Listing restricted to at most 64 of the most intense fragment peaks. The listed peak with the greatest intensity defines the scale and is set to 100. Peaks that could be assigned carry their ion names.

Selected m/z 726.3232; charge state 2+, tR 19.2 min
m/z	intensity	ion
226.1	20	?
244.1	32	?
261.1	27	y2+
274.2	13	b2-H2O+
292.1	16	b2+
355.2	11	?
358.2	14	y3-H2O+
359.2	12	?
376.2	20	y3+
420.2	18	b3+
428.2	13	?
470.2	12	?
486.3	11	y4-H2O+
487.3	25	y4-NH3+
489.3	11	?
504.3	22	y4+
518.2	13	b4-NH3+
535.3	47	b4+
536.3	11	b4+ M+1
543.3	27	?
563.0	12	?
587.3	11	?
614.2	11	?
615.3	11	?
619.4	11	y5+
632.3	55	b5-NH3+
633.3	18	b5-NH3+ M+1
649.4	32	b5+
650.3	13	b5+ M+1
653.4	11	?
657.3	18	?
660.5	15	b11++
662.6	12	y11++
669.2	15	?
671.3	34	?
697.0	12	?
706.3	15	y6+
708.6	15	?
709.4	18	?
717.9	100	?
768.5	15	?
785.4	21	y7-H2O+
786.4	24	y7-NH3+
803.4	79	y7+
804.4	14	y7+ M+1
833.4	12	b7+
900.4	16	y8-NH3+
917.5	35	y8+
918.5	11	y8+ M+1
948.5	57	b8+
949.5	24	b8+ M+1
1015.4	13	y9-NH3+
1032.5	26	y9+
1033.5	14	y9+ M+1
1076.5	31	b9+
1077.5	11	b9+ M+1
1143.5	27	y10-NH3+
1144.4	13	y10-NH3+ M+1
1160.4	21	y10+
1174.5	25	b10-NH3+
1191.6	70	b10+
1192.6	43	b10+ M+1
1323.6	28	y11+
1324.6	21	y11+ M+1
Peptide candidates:
1. KYQDNPSDQDKN (0.99)
Modifications: none; Chemical formula: C59H90N18O25; Explained intensity: 71%; Bond coverage: 11 of 11; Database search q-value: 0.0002; Measured neutral mass: 1450.632 Da; Stretches of unproven order: none

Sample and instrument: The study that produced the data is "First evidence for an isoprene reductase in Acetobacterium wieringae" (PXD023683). Digestion: trypsin. Instrument: Orbitrap Fusion Lumos, HCD. Fragment m/z values are accurate only to about 0.5.